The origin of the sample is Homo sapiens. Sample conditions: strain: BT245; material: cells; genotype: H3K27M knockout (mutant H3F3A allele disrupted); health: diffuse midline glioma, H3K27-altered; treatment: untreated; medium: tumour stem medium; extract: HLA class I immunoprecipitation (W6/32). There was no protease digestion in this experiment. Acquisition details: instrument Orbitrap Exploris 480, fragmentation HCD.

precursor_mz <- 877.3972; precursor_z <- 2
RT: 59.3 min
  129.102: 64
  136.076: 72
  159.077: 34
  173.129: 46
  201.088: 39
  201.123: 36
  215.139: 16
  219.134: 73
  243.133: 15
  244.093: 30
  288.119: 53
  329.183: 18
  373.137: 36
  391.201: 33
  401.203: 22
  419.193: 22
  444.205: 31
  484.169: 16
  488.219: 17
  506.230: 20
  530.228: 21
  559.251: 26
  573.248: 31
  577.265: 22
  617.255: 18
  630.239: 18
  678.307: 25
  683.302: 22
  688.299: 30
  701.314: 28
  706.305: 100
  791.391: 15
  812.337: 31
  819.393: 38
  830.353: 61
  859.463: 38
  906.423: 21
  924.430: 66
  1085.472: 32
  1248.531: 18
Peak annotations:
219.134,y2
924.430,y9
201.123,b2
329.183,b3
444.205,b4
573.248,b5
701.314,b7
830.353,b8
1085.472,b11
1248.531,b12
401.203,y4-H2O
906.423,y9-H2O
683.302,b7-H2O
812.337,b8-H2O
173.129,a2
159.077,int TG
201.088,int AE
215.139,int EL-CO
243.133,int EL
244.093,int QD
288.119,int SAE
373.137,int QDE
419.193,int PTGY
577.265,int PTGYSA
136.076,imm Y
Match: SLQDEGAEPTGYSAELS
Confidence: secure
Mods: none | Chemical formula: C73H112N18O32 | Monoisotopic mass: 1752.7690 Da | Error: +6.2 ppm | Intensity explained: 65% | Cleavages seen: 9 of 16 | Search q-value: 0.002 | Protein match: Ezrin (EZR, P15311) | Location: 488-504 | Species: Homo sapiens | Measured neutral mass: 1752.780 Da | Residues the ladder does not order: S1-L2, G6-A7, P9-G11, S13-E15, L16-S17